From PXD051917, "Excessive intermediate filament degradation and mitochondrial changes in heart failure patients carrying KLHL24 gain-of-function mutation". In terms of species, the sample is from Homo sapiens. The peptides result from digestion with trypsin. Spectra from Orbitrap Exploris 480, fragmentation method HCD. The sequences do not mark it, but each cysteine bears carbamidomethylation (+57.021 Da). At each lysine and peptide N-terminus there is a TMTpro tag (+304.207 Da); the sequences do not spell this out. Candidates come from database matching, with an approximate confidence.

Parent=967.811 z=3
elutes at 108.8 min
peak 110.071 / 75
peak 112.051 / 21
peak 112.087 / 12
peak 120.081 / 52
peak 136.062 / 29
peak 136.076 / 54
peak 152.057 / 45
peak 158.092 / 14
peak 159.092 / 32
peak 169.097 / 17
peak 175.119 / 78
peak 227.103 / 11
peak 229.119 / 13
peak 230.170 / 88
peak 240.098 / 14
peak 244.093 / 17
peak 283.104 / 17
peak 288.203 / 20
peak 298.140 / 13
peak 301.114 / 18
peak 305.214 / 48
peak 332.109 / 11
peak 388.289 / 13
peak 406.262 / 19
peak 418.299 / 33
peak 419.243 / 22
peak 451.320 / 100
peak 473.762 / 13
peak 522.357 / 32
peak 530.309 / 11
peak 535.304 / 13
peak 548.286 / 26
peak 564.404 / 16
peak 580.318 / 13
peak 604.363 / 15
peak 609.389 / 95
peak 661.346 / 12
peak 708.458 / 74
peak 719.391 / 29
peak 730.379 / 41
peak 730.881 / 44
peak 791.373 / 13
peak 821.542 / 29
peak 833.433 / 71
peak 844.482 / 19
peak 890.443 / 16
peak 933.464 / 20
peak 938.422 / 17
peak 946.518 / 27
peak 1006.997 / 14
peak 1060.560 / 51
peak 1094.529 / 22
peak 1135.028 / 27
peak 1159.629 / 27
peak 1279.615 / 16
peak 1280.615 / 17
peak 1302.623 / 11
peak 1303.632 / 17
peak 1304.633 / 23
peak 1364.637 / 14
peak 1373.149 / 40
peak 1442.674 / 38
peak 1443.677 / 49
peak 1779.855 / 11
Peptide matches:
- TLDRAPEAWDYGQGFVNEEMIR (very likely, 90%)
Calculated mass: 2900.4088 Da
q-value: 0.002
Protein match: NADH-cytochrome b5 reductase 3 (CYB5R3, P00387)
Location: 238-259
Species: Homo sapiens
Observed mass: 2900.411 Da
Termini: one end was not made by the enzyme
Order taken from the database: L2-D10, G12-Q13, G14-F15, N17-E18
Peak assignments:
imm. R-NH3	112.09
imm. F	120.08
imm. Y	136.08
y1-NH3	158.09
imm. W	159.09
y1	175.12
y2	288.20
internal APE	298.14
cleaved tag	305.21
b1	406.26
y3	419.24
b7-H2O²⁺	535.30
y4	548.29
b10²⁺	730.38
b10²⁺ isotope	730.88
y6	791.37
b5-NH3	844.48
y7	890.44
y9	1094.53
y11	1279.62
y11 isotope	1280.62
y12	1442.67
y12 isotope	1443.68